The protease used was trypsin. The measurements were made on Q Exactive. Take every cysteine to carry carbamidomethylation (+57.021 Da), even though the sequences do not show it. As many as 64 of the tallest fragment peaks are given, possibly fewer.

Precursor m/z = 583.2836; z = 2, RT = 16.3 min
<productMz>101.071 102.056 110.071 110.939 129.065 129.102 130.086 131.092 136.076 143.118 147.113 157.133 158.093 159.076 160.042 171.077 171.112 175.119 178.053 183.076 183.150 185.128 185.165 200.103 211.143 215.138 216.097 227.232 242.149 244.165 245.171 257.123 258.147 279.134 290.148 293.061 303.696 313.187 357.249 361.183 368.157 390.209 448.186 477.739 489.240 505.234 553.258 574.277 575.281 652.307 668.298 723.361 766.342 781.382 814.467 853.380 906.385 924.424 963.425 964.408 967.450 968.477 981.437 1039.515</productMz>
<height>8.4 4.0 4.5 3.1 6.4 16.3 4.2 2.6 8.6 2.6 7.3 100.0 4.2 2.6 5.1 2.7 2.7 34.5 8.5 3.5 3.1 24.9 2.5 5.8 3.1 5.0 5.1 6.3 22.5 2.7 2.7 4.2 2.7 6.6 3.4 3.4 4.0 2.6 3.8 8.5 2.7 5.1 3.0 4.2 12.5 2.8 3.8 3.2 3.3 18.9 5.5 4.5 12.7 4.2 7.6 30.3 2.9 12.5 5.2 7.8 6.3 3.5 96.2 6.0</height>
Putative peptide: AIGASNYQADR
Match confidence: 99%
PTMs: none; Calculated mass: 1164.5523 Da; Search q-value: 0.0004; Observed mass: 1164.553 Da
Assigned peaks: 101.071 -> imm. Q, 129.065 -> internal GA, 136.076 -> imm. Y, 143.118 -> internal IG-CO, 157.133 -> a(2), 158.093 -> y(1)-NH3, 159.076 -> internal AS, 171.112 -> internal IG, 175.119 -> y(1), 185.128 -> b(2), 200.103 -> internal QA, 216.097 -> internal GAS, 242.149 -> b(3), 290.148 -> y(2), 313.187 -> b(4), 361.183 -> y(3), 489.240 -> y(4), 574.277 -> p-H2O^2, 652.307 -> y(5), 766.342 -> y(6), 853.380 -> y(7), 924.424 -> y(8), 963.425 -> y(9)-H2O, 964.408 -> y(9)-NH3, 981.437 -> y(9)